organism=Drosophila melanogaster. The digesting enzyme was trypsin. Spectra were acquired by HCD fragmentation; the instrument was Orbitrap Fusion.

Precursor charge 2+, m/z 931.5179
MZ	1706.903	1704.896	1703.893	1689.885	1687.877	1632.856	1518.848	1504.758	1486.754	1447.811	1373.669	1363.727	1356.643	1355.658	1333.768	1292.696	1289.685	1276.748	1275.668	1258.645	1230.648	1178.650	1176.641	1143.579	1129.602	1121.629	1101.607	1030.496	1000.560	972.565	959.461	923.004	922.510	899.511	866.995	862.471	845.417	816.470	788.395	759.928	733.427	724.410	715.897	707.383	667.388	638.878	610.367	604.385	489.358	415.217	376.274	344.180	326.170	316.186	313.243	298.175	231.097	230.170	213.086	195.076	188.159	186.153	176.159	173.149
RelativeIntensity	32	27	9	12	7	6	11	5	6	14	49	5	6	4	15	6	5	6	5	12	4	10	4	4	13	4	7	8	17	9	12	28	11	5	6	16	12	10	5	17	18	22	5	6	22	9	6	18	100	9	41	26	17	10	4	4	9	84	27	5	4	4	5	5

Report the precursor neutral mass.
It is 1861.021 Da, since (m/z − 1.00728) × 2 gives that value.

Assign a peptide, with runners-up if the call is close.
(ac)-STLANGGK(tmt)EEDLK(tmt)
Confidence: 99%

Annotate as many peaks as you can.
213.09 (b2-H2O) | 230.17 (intact tag) | 231.10 (b2) | 316.19 (a3) | 326.17 (b3-H2O) | 344.18 (b3) | 376.27 (y1) | 415.22 (b4) | 489.36 (y2) | 604.39 (y3) | 610.37 (y6(2+)) | 638.88 (y7(2+)) | 667.39 (y8(2+)) | 715.90 (y9-NH3(2+)) | 724.41 (y9(2+)) | 733.43 (y4) | 759.93 (y10(2+)) | 816.47 (y11(2+)) | 862.47 (y5) | 867.00 (y12(2+)) | 922.51 (precursor-H2O(2+)) | 923.00 (precursor-NH3(2+)) | 972.57 (a8) | 1000.56 (b8) | 1101.61 (a9) | 1129.60 (b9) | 1230.65 (a10) | 1258.65 (b10) | 1276.75 (y7) | 1333.77 (y8) | 1355.66 (b11-H2O) | 1356.64 (b11-NH3) | 1373.67 (b11) | 1447.81 (y9) | 1486.75 (b12) | 1518.85 (y10)

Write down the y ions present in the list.
y1, y2, y3, y4, y5, y6, y7, y8, y9, y10, y11 and y12.

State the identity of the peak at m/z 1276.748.
Identity of m/z 1276.748: y7 - the last 7 residues (GKEEDLK), charge 1+.